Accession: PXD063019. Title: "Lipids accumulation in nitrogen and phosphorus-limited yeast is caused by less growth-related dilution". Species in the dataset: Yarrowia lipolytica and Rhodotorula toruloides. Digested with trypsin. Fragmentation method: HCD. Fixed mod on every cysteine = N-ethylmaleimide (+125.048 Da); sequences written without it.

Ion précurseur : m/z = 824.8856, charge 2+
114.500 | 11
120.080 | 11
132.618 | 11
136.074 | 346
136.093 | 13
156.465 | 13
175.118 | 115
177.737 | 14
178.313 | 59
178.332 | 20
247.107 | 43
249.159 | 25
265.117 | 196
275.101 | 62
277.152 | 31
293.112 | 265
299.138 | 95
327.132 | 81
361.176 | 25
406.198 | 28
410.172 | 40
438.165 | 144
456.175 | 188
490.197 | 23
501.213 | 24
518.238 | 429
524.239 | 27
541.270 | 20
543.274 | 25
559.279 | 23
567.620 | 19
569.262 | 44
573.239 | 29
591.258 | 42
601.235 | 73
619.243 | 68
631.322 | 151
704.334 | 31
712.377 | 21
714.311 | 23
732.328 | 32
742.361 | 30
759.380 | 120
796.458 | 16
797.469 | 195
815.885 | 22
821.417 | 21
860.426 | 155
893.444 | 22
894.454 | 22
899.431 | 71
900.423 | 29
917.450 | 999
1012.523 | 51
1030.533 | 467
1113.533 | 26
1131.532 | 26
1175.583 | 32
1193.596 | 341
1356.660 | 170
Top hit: EYYYLGTQLPMDR
Chance of being right: 99%
PTMs: none | Chemical formula: C75H109N17O23S | Precursor mass error: -2.2 ppm | Intensity explained: 84% | Backbone bonds with an ion: 9 of 12 | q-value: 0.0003 | Neutral mass: 1647.757 Da
Assignments: 136.074 -> immonium Y, 175.118 -> y1, 249.159 -> internal-YL-CO, 265.117 -> a2, 275.101 -> b2-H2O, 277.152 -> internal-YL, 293.112 -> b2, 299.138 -> internal-YY-CO, 327.132 -> internal-YY, 438.165 -> b3-H2O, 456.175 -> b3, 490.197 -> internal-YYY, 501.213 -> y4-NH3, 518.238 -> y4, 619.243 -> b4, 631.322 -> y5, 714.311 -> b5-H2O, 732.328 -> b5, 742.361 -> y6-NH3, 759.380 -> y6, 815.885 -> parent-H2O²⁺, 860.426 -> y7, 899.431 -> y8-H2O, 900.423 -> y8-NH3, 917.450 -> y8, 1012.523 -> y9-H2O, 1030.533 -> y9, 1113.533 -> b9-H2O, 1131.532 -> b9, 1175.583 -> y10-H2O, 1193.596 -> y10, 1356.660 -> y11